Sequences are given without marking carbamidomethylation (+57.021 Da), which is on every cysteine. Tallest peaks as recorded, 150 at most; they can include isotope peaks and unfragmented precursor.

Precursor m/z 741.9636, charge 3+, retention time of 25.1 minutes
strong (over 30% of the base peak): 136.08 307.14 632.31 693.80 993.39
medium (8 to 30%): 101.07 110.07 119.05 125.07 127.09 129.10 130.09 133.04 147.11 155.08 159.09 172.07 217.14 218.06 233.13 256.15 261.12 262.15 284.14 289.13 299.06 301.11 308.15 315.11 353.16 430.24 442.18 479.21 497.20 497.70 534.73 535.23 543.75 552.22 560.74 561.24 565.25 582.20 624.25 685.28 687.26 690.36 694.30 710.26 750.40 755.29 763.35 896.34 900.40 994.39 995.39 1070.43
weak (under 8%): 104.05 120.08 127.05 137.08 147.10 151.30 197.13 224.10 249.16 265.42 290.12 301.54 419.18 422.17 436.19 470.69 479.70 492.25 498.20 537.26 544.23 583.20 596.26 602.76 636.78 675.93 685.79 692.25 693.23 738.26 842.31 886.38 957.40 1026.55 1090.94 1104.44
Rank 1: YPGCLHGTCGQPWQCDCK
Conf.: 0.99
Error: -2.9 ppm
Share of listed intensity explained: 46%
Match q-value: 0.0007
Order taken from the database: Y1-P2, G3-T8, C9-G10
Peaks accounted for: 101.07: immonium Q; 110.07: immonium H; 129.10: y1-H2O; 130.09: y1-NH3; 133.04: immonium C(cam); 136.08: immonium Y; 137.08: immonium Y 13C; 147.11: y1; 159.09: immonium W; 233.13: a2; 261.12: b2; 289.13: y2-H2O; 290.12: y2-NH3; 307.14: y2; 308.15: y2 13C; 315.11: internal PGC; 422.17: y3; 497.20: y7^2; 497.70: y7^2 13C; 498.20: y7^2 13C2; 552.22: b10^2; 561.24: y8^2; 565.25: internal PGCLH; 582.20: y4; 583.20: y4 13C; 687.26: internal PWQCD; 692.25: y5-H2O; 693.23: y5-NH3; 710.26: y5; 886.38: b8; 896.34: y6; 993.39: y7; 1104.44: y8-NH3

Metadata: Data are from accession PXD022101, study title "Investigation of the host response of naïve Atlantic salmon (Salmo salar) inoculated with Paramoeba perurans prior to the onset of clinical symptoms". Taxon: Salmo salar. Sample conditions: material: blood serum. Proteolytic enzyme: trypsin. Instrument: Q Exactive, HCD.